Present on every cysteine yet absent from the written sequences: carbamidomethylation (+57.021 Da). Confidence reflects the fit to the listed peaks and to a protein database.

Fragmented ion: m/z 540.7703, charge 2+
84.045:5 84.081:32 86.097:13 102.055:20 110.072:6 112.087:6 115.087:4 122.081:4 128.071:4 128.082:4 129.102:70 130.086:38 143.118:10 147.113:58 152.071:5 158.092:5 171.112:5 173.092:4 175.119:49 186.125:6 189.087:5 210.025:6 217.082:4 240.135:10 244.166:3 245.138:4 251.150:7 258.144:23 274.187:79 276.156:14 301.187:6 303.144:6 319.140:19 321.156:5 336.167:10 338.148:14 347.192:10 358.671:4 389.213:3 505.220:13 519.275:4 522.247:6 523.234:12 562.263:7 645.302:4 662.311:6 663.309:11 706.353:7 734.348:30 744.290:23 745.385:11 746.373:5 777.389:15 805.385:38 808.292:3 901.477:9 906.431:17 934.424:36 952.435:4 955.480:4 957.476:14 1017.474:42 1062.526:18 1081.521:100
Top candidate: unidentified
Measured neutral mass: 1079.526 Da

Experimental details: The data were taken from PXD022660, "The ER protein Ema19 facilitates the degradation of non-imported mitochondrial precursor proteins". Organisms in this study: Chlamydomonas reinhardtii and Saccharomyces cerevisiae. Conditions of this sample: material: cell lysate; medium: full medium with 2% glucose; extract: GFP-Trap co-immunoprecipitation, on-bead tryptic digest. Enzyme: trypsin. Data acquired on Q Exactive HF. Peaks come from MaxQuant's processed lists, in which most multiply charged fragments are given as 1+.